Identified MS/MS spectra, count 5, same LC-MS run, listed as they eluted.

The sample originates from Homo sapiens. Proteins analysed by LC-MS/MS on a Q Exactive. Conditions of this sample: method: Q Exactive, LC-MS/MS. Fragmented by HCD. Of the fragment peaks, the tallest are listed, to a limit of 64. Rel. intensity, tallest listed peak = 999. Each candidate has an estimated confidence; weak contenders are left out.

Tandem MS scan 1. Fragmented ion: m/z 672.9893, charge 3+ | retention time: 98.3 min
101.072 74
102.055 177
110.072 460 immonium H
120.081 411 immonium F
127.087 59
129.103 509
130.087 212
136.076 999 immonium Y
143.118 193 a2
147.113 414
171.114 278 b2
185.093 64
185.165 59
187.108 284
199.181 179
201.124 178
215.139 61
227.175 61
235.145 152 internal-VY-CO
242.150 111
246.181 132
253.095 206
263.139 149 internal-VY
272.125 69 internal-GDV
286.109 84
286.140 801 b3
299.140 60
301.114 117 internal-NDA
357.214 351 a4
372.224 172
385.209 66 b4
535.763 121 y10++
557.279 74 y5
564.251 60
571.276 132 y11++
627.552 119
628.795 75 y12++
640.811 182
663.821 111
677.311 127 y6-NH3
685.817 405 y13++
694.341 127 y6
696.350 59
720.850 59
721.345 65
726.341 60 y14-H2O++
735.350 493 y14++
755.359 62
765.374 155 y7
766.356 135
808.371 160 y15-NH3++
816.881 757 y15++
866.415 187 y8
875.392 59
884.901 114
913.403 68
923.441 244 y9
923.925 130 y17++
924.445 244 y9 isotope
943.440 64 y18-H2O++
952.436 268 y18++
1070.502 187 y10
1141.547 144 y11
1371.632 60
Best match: LGDVYVNDAFGTAHRAHSS, almost certain
Elemental formula: C87H129N27O29
Error: +0.6 ppm
Order not fixed by the main ion series: R15-S19

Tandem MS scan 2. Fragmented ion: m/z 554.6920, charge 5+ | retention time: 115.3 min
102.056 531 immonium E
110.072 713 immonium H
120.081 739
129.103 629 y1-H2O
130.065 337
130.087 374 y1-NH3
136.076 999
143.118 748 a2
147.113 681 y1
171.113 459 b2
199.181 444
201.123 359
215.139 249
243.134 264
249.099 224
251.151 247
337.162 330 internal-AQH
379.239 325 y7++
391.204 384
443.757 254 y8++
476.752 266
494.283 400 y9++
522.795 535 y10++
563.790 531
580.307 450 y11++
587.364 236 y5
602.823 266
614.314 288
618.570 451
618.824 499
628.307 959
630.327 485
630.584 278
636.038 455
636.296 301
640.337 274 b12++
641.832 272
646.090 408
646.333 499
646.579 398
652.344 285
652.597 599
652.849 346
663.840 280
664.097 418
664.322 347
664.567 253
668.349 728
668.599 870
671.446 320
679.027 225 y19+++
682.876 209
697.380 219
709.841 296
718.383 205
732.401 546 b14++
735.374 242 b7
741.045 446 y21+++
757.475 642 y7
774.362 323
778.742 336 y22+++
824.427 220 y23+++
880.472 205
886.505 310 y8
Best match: VAQHLGESTVRTIAM(+15.99)DGTEGLVRGQK, almost certain
Elemental formula: C115H197N37O40S
Error: -0.1 ppm
Protein match: ATP synthase F(1) complex subunit beta, mitochondrial (ATP5F1B, P06576)
Order not fixed by the main ion series: V1-A2, G6-E7, S8-T12, I13-A14, G20-L21, V22-Q25

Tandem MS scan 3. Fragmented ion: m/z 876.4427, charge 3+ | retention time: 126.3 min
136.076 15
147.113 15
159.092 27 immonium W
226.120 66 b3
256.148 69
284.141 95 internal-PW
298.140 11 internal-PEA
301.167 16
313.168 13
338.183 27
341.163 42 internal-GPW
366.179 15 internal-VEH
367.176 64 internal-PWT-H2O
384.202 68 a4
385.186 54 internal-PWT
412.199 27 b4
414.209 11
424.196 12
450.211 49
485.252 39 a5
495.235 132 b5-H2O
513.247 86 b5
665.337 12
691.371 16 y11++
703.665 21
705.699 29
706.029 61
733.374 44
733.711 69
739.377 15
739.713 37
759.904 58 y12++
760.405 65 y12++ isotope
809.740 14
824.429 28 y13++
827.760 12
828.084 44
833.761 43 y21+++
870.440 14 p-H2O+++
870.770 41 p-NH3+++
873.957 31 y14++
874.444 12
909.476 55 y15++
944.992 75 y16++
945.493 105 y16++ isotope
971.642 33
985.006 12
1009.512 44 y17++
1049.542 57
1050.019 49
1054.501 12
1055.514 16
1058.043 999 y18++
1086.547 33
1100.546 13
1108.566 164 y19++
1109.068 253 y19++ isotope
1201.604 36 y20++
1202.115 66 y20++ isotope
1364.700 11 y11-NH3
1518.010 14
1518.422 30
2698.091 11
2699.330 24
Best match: AGPWTPEAAVEHPEAVRQLHREF, highly likely
Elemental formula: C118H175N35O34
Error: +0.8 ppm
Protein match: Betaine--homocysteine S-methyltransferase 1 (BHMT, Q93088)
Order not fixed by the main ion series: A1-G2, P13-F23

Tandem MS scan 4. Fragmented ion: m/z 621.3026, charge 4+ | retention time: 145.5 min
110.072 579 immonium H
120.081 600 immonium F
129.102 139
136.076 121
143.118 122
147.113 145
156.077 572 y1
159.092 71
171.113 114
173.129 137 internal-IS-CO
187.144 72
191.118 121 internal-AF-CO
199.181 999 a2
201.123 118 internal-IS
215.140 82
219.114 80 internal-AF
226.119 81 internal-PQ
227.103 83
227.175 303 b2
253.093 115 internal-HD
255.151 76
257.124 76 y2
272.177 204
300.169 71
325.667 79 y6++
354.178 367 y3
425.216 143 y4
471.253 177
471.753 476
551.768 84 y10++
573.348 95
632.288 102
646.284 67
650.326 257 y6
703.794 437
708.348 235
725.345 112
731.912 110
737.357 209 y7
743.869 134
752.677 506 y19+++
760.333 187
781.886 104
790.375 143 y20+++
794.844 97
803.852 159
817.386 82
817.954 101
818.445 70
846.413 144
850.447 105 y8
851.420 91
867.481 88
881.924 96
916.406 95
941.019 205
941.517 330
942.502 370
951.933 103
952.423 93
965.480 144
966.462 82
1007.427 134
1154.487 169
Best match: IIFEDDRC(+57.02)LAFHDISPQAPTH, almost certain
Elemental formula: C110H164N30O34S
Error: +2.7 ppm
Protein match: Adenosine 5'-monophosphoramidase HINT1 (HINT1, P49773)
Order not fixed by the main ion series: F3-F11, H12-D13, P16-Q17

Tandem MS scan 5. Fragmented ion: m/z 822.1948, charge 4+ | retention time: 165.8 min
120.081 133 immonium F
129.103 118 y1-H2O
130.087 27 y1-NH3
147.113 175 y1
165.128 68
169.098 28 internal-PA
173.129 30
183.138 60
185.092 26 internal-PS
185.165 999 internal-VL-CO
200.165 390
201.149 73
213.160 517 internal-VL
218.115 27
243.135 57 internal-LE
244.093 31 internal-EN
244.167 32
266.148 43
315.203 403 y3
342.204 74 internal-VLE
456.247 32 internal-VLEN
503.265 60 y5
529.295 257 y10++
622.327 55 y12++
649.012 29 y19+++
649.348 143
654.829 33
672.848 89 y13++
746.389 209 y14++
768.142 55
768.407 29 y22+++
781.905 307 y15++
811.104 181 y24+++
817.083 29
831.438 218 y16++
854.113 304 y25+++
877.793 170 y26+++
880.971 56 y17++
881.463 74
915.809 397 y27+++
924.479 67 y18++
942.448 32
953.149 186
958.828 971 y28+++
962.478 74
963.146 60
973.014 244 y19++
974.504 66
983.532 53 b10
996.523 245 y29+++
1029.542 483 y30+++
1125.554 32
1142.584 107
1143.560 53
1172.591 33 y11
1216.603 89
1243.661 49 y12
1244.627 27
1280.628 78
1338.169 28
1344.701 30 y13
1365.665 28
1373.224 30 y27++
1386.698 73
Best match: AKVLENAEGARTTPSVVAFTADGERLVGMPAK, highly likely
Elemental formula: C142H237N41O46S
Error: +9.5 ppm
Protein match: Stress-70 protein, mitochondrial (HSPA9, P38646)
Order not fixed by the main ion series: A1-K2, G9-A10, R11-T13, G23-V27, G28-M29, P30-A31